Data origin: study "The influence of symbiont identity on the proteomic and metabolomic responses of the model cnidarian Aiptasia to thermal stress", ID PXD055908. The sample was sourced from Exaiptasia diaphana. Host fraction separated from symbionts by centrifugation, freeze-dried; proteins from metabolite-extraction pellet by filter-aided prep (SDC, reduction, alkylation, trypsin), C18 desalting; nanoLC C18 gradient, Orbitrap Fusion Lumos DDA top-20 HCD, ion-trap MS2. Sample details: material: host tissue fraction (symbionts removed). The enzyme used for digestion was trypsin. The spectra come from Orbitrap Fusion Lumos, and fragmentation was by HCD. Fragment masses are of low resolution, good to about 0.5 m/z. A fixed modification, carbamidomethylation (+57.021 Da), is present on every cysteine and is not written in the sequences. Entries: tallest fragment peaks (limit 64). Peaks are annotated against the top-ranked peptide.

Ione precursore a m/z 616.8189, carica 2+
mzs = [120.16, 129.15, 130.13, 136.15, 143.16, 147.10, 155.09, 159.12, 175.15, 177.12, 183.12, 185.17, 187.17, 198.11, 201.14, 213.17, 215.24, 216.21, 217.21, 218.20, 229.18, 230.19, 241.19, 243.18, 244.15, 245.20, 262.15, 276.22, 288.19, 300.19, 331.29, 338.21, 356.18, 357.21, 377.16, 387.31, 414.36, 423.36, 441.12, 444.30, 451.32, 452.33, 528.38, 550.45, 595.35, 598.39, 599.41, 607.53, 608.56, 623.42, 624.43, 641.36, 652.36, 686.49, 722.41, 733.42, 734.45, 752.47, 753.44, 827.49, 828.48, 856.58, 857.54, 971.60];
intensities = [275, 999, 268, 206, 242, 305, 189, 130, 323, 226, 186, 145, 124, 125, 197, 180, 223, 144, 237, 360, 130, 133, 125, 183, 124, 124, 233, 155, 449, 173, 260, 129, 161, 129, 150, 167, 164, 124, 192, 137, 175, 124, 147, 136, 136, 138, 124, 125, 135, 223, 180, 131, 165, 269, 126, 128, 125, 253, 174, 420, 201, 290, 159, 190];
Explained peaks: 120.16 [a1]; 129.15 [y1-H2O]; 147.10 [y1]; 201.14 [y2-NH3]; 218.20 [y2]; 245.20 [b2-NH3]; 262.15 [b2]; 331.29 [y3]; 377.16 [b3]; 444.30 [y4]; 686.49 [y6]; 856.58 [y8]; 857.54 [y8 M+1]; 971.60 [y9]
Top candidate: M[+15.9949]NDGLNQIIAK
ID confidence: 99%
PTMs: oxidation on M1; Chemical formula: C51H89N15O18S; Calculated mass: 1231.6231 Da; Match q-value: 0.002; Observed mass: 1231.623 Da; Residues the ladder does not order: M1-N2, G4-L5, N6-Q7